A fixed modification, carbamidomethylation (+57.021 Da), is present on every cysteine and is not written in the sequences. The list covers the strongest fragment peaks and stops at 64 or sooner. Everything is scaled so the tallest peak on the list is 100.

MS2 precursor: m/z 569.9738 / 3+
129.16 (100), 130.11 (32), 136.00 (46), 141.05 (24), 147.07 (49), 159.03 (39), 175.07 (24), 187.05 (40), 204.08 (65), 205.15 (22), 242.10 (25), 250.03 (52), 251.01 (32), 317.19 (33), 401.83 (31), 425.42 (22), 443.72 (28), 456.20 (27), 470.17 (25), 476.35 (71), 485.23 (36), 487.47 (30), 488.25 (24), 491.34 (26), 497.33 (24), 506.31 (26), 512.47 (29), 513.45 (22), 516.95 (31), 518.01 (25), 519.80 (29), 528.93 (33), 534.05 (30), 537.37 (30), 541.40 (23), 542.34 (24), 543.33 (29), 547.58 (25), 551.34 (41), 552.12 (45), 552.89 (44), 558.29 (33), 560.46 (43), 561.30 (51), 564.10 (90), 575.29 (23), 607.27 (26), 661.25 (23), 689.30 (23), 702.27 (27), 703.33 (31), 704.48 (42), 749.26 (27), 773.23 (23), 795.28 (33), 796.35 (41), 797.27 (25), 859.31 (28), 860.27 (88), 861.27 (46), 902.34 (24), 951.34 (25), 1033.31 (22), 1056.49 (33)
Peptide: EGISHKPVGNTEAQLK [confident]
PTMs: none | Calculated monoisotopic mass: 1706.8951 Da | Explained intensity: 25% | Precursor neutral mass: 1706.900 Da | Residues whose order the peaks leave open: E1-G2, I3-K6, G9-N10, T11-L15
Assigned peaks: y1 147.07; a2 159.03; b2 187.05; y2-18 242.10; b5-18 506.31; y10-18^2 519.80; y10^2 528.93; prec-18^3 564.10; y12^2 or b13^2 661.25; y6 689.30; b7 749.26; y8 860.27; y8+i 861.27; y10 1056.49

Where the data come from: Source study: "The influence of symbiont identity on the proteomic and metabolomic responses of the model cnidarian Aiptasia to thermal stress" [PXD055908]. Species sampled: Exaiptasia diaphana. Experimental condition: material: host tissue fraction (symbionts removed). Digestion protease: trypsin. Which instrument and fragmentation? Orbitrap Fusion Lumos and HCD. Fragment masses are of low resolution, good to about 0.5 m/z.